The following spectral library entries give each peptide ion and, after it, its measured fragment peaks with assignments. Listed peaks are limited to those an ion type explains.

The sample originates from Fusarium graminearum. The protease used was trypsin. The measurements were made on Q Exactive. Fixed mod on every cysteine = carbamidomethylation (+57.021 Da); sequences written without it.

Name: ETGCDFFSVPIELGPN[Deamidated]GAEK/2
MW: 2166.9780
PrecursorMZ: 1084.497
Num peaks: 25
211.1456 2 int. PI
213.0879 5 b_2-H2O
263.1021 2 int. DF
270.1096 5 b_3-H2O
276.0659 5 int. CD
333.0873 11 int. GCD
340.1897 5 int. PIE
404.2150 11 y_4
430.1354 5 b_4-H2O
434.1357 6 int. TGCD
545.1667 21 b_5-H2O
563.1847 5 b_5
598.2859 3 y_6-H2O
616.2986 19 y_6
673.3153 38 y_7
692.2375 10 b_6-H2O
710.2523 6 b_6
786.4054 17 y_8
915.4539 13 y_9
1107.5787 6 y_11-H2O
1125.5809 100 y_11
1224.6525 11 y_12
1311.6833 28 y_13
1458.7734 13 y_14
1720.8406 4 y_16
Certainty: 98%

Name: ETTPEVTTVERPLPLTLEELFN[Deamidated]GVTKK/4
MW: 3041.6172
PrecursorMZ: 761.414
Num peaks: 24
213.0876 34 b_2-H2O
215.1390 14 int. LT
227.1031 79 int. PE
230.1506 18 int. TK
231.0980 11 b_2
275.2071 11 y_2
314.1357 25 b_3-H2O
326.1718 29 int. PEV
376.2556 19 y_3
427.2177 15 int. TPEV
532.3524 54 y_5
647.3760 84 y_6
776.4209 13 y_7-H2O
794.4410 100 y_7
907.5290 45 y_8
1034.5726 13 y_18-NH3²⁺
1036.5762 36 y_9
1143.1454 19 y_20²⁺
1165.6102 45 y_10
1193.6698 23 y_21²⁺
1234.6816 19 y_22-NH3²⁺
1243.2014 25 y_22²⁺
1278.7096 16 y_11
1379.7482 11 y_12
Certainty: 99%